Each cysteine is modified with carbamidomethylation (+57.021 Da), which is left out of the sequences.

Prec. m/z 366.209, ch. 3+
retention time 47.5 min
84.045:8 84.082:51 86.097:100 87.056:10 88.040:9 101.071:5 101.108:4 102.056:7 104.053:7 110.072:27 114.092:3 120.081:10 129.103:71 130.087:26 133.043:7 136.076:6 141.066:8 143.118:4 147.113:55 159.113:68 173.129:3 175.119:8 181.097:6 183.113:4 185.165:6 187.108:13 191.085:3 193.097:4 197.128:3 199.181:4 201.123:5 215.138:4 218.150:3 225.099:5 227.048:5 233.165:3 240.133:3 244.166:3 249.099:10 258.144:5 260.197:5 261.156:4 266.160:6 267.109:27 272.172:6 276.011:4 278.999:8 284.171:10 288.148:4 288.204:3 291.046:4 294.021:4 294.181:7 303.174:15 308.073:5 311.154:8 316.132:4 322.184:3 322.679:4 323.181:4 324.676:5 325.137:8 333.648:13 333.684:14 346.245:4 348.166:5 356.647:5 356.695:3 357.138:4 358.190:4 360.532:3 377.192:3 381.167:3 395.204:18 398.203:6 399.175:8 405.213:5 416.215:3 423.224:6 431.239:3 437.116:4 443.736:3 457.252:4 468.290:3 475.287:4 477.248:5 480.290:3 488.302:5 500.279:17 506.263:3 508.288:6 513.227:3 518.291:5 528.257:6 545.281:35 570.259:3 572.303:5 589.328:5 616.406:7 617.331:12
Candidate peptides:
1. HSLGLNEAKK: high, 99%
Mods: none; Molecular formula: C47H81N15O15; Theoretical neutral mass: 1095.6037 Da; Measured neutral mass: 1095.605 Da
Assigned peaks: 84.045 is Imm-E-H2O | 84.082 is Imm-K-NH3 | 86.097 is Imm-L/I | 87.056 is Imm-N | 101.108 is Imm-K | 102.056 is Imm-E | 110.072 is Imm-H | 129.103 is y1-H2O | 130.087 is y1-NH3 | 147.113 is y1 | 225.099 is b2 | 240.133 is internal SLG-H2O | 258.144 is internal SLG | 346.245 is y3 | 360.532 is parent-NH3+++ | 377.192 is b4-H2O | 395.204 is b4 | 475.287 is y4 | 480.290 is a5 | 508.288 is b5 | 572.303 is y5-NH3 | 589.328 is y5

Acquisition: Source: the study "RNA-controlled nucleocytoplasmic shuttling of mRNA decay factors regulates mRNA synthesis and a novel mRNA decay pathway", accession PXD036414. The sample comes from Saccharomyces cerevisiae. Sample details: treatment: anti-FLAG pull-down (bait Xrn1-FLAG); extract: SDS-PAGE in-gel tryptic digest. Protein cleavage by trypsin. The measurements used Q Exactive as the mass spectrometer and HCD for fragmentation.